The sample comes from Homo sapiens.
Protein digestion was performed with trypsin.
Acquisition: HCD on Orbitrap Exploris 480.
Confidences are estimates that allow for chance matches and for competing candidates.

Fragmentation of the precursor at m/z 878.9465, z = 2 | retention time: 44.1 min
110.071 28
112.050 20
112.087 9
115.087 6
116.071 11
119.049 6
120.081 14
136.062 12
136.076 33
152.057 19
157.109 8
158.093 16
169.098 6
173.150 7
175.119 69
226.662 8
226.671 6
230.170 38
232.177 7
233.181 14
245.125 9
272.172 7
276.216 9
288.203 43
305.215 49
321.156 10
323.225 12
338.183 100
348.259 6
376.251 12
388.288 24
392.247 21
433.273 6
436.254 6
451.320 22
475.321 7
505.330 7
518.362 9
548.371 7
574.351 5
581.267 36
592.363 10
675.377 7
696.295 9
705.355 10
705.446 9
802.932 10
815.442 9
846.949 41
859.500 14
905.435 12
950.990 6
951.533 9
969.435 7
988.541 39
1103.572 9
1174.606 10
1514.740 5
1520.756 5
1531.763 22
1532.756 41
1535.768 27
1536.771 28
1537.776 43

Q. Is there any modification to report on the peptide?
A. Yes - a TMTpro tag on the N-terminus and oxidation on M2.

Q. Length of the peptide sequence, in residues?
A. The peptide is 14 residues long.

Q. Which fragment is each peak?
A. 175.12 -> y1; 675.38 -> y7; 859.50 -> y9; 988.54 -> y10; 1103.57 -> y11; 1174.61 -> y12; 436.25 -> b1; 969.44 -> b6; 157.11 -> y1-H2O; 158.09 -> y1-NH3; 245.13 -> y2-NH3; 705.36 -> b4-CH4SO; 905.44 -> b6-CH4SO; 846.95 -> parent-CH4SO^2+; 112.09 -> imm R-NH3; 305.22 -> cleaved tag

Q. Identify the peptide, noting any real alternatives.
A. [+304.2071]-MM[+15.9949]ADEALGSGLVSR (85%); else [+304.2071]-M[+15.9949]MADEALGSGLVSR (15%)
Too few site-determining ions to place the modification firmly.

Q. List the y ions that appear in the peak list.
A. y1, y7, y9, y10, y11 and y12.

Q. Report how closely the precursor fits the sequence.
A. Calculation gives m/z 878.9483, hence an error of -2.0 ppm.